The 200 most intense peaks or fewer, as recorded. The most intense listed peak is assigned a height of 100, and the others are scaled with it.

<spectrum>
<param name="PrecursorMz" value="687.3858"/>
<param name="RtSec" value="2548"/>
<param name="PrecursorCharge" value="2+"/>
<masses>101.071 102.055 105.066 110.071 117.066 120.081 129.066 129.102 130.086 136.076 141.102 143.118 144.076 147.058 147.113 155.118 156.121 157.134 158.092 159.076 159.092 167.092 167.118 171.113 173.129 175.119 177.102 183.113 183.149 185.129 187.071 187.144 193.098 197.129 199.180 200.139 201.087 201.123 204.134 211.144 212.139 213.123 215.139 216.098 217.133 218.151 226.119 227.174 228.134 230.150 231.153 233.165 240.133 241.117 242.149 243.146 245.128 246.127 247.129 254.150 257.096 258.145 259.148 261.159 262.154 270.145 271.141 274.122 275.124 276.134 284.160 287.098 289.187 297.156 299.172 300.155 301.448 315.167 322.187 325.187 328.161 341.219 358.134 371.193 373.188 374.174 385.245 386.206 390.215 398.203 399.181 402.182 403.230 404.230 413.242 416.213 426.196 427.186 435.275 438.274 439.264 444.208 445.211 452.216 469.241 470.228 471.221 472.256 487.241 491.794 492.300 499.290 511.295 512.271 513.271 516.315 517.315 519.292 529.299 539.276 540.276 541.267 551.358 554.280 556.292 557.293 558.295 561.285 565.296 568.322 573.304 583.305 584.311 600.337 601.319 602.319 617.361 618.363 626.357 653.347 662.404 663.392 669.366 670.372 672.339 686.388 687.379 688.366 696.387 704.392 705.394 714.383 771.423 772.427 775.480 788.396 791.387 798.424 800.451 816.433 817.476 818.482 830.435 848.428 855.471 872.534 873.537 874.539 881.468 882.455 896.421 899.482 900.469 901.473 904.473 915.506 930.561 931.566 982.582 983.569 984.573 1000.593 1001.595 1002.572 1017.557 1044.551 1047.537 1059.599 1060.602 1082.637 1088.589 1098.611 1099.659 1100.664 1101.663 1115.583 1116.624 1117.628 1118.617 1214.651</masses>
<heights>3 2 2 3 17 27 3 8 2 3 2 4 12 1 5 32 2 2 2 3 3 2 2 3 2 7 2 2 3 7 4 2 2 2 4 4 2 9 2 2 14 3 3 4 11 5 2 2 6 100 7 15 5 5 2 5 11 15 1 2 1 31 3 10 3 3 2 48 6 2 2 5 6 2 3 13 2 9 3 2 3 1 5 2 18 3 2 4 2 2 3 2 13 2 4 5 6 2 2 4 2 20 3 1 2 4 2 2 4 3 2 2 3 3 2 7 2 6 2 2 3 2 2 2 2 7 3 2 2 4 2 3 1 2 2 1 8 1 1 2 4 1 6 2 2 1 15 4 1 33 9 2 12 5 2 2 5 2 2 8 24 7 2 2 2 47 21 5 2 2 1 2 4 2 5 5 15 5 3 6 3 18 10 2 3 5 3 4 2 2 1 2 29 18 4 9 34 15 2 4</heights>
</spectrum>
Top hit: (+57.02)-SLGELISTLNAAK
ID confidence: more likely than not
Neutral mass: 1372.757 Da
Fragment matches: 147.113 y1; 218.151 y2; 289.187 y3; 403.230 y4; 516.315 y5; 617.361 y6; 704.392 y7; 817.476 y8; 930.561 y9; 1059.599 y10; 1116.624 y11; 258.145 b2; 315.167 b3; 444.208 b4; 557.293 b5; 129.102 y1-H2O; 130.086 y1-NH3; 200.139 y2-H2O; 201.123 y2-NH3; 386.206 y4-NH3; 499.290 y5-NH3; 600.337 y6-NH3; 800.451 y8-NH3; 1098.611 y11-H2O; 240.133 b2-H2O; 297.156 b3-H2O; 426.196 b4-H2O; 539.276 b5-H2O; 117.066 a1; 230.150 a2; 416.213 a4; 529.299 a5; 299.172 internal-LNA; 300.155 internal-LGE; 413.242 internal-LGEL; 102.055 imm E; 231.153 a2 M+1; 259.148 b2 M+1; 404.230 y4 M+1; 445.211 b4 M+1; 517.315 y5 M+1; 558.295 b5 M+1; 618.363 y6 M+1; 705.394 y7 M+1; 818.482 y8 M+1; 931.566 y9 M+1; 1060.602 y10 M+1; 1117.628 y11 M+1

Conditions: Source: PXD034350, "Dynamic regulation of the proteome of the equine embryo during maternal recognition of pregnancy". Sampled organism(s): Equus caballus. Embryo samples concentrated on 10K Amicon filters, short SDS-PAGE, in-gel reduction, alkylation, LysC and trypsin digestion; nano-LC on a 50 cm C18 EasySpray column coupled to a Q Exactive HF-X, data-dependent acquisition, MaxQuant analysis. Conditions of this sample: material: embryo (conceptus). Digestion protease: trypsin. Acquired with HCD fragmentation.